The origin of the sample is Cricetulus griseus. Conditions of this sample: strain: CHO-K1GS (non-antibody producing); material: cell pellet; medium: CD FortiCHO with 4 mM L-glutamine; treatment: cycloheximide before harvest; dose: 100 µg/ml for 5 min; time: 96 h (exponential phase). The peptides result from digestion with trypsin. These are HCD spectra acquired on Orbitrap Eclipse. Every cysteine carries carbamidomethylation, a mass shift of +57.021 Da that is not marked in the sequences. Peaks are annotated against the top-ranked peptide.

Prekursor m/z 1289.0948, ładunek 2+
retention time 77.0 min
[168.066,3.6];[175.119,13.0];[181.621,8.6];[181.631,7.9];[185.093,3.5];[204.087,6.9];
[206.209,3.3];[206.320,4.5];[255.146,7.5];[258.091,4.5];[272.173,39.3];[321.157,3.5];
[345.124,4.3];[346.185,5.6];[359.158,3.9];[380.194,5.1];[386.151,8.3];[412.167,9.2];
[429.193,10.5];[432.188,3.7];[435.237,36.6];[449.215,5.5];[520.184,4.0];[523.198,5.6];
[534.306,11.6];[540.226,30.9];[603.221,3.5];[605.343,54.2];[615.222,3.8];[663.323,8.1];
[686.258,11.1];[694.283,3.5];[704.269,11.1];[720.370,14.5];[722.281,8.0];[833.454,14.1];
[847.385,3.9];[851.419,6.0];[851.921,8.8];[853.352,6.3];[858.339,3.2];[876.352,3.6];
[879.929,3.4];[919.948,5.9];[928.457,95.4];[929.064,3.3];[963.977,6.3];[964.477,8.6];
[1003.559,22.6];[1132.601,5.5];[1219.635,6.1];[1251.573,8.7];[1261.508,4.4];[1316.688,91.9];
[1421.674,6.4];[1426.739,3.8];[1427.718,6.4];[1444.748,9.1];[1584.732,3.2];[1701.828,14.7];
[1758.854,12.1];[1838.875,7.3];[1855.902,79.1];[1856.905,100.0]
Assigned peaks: y1 (175.119); b2-H2O (185.093); y2-NH3 (255.146); internal-PC (258.091); y2 (272.173); b3-H2O (345.124); internal-PCQ (386.151); internal-PGPC (412.167); y3 (435.237); y4 (534.306); internal-PGPCQ (540.226); y5 (605.343); a8 (694.283); b8-H2O (704.269); y6 (720.370); b8 (722.281); y7 (833.454); y15^2 (851.419); y15^2+i (851.921); b10-H2O (858.339); b10 (876.352); y16^2 (879.929); y17-NH3^2 (919.948); y17^2 (928.457); y18^2 (963.977); y18^2+i (964.477); y9 (1003.559); y10 (1132.601); y11 (1219.635); b13 (1261.508); y12 (1316.688); y13-H2O (1426.739); y13-NH3 (1427.718); y13 (1444.748); y15 (1701.828); y16 (1758.854); y17-NH3 (1838.875); y17 (1855.902); y17+i (1856.905)
Call: TTCSSGGAPGPCQPSEGLLDAVYPR (prob. 0.99)
Modifications: only the fixed ones | Formula: C107H169N31O39S2 | Theoretical neutral mass: 2576.1635 Da | Error: +4.5 ppm | Intensity explained: 85% | Bonds covered: 16 of 24 | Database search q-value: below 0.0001 | Taxon: Cricetulus griseus | Precursor neutral mass: 2576.175 Da